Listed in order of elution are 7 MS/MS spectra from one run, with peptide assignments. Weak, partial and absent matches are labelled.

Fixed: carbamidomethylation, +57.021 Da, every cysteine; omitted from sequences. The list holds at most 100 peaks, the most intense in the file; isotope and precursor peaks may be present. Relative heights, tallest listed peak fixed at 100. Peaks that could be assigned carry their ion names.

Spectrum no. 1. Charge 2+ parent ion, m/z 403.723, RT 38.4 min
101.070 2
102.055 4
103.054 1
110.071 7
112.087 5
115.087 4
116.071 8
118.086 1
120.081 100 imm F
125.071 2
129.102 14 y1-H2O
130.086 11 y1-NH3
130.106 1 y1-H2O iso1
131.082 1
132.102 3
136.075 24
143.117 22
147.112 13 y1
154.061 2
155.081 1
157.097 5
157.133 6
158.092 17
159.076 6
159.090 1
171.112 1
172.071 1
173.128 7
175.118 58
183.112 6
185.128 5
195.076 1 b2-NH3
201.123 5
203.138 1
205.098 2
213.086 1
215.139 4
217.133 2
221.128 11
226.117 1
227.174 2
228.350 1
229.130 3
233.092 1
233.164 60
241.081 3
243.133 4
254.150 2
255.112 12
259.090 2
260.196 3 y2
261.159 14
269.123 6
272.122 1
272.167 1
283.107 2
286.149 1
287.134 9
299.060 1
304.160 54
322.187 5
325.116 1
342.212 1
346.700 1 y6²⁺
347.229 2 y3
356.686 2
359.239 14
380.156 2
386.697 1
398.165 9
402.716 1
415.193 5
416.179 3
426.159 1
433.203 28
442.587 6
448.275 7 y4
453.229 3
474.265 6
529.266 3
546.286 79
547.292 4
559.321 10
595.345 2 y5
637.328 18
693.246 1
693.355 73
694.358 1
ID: NPFTSIK
How sure: 90%

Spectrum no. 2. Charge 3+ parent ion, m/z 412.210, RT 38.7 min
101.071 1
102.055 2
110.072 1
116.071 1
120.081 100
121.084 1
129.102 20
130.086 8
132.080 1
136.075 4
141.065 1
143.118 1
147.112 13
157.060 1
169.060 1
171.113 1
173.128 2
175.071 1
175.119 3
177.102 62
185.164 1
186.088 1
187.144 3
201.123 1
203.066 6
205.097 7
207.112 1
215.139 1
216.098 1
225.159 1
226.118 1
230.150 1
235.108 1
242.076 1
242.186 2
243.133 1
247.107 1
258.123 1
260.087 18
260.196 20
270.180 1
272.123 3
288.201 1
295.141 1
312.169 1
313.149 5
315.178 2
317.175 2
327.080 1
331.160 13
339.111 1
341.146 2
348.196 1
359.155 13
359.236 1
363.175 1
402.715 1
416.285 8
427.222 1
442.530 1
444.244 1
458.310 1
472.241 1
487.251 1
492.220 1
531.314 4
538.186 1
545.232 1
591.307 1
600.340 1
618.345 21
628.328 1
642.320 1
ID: none found

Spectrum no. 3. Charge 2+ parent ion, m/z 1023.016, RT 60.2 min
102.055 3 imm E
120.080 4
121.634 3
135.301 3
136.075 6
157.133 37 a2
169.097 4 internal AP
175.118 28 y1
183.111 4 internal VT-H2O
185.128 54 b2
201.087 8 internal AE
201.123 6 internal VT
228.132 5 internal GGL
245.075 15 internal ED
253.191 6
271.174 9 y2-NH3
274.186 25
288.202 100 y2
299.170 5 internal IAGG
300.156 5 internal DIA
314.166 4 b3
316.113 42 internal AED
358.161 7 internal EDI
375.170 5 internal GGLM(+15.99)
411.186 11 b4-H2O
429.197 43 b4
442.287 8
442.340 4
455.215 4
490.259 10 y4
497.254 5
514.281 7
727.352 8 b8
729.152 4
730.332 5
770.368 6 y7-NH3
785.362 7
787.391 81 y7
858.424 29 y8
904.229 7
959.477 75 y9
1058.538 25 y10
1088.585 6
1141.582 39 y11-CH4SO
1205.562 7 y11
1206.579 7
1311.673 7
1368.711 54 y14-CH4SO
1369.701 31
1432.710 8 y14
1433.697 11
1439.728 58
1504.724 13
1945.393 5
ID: LAEDIAGGLM(+15.99)VTAPAESDLR
How sure: 99%

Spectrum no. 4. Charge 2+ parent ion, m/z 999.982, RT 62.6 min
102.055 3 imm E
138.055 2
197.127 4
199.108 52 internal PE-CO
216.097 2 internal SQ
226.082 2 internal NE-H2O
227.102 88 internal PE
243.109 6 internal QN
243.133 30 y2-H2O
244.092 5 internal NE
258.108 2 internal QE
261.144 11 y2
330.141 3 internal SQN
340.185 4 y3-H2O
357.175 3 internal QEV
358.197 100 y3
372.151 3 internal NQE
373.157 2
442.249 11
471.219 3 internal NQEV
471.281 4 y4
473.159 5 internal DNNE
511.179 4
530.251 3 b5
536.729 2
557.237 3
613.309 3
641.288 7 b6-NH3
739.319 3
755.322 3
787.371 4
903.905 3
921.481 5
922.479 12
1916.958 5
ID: LSSQNQEVVADNNEIPEI
How sure: 90%

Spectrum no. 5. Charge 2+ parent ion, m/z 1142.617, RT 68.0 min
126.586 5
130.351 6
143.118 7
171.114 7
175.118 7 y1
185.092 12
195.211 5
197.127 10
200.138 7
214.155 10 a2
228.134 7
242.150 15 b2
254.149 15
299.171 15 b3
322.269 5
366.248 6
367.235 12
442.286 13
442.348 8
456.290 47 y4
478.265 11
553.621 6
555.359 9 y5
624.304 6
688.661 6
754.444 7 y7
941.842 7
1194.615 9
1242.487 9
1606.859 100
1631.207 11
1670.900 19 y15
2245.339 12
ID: QLGLTTPTTLDEM(+15.99)IAQVPAIR
How sure: 90%

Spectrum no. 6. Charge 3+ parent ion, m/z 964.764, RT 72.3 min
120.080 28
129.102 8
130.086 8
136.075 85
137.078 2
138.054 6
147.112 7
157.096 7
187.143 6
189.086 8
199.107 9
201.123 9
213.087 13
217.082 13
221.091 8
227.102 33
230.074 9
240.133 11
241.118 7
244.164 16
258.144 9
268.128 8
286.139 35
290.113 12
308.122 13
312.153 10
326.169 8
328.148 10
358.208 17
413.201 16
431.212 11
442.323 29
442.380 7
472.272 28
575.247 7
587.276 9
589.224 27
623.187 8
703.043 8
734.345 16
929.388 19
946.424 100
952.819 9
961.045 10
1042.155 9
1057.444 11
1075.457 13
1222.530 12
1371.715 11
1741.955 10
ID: unidentified
Several fragments fit a peptide of similar m/z: DGLYGSLFEPDFNDNPK/2 at m/z 964.44, with 147.112 y1, 244.164 y2, 286.139 b3, 358.208 y3, 587.276 y5, 734.345 y6, 946.424 y8, 1222.530 y10

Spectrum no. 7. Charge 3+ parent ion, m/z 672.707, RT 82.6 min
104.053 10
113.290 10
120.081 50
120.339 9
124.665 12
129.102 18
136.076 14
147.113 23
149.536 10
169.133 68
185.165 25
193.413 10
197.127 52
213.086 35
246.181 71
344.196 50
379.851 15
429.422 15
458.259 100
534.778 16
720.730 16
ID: not identified

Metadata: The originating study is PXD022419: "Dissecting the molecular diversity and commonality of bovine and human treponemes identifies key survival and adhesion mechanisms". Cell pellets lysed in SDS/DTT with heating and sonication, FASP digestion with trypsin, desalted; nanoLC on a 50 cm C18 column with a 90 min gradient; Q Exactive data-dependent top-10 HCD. Experimental condition: material: cell pellet. Protease: trypsin. The data come from Q Exactive.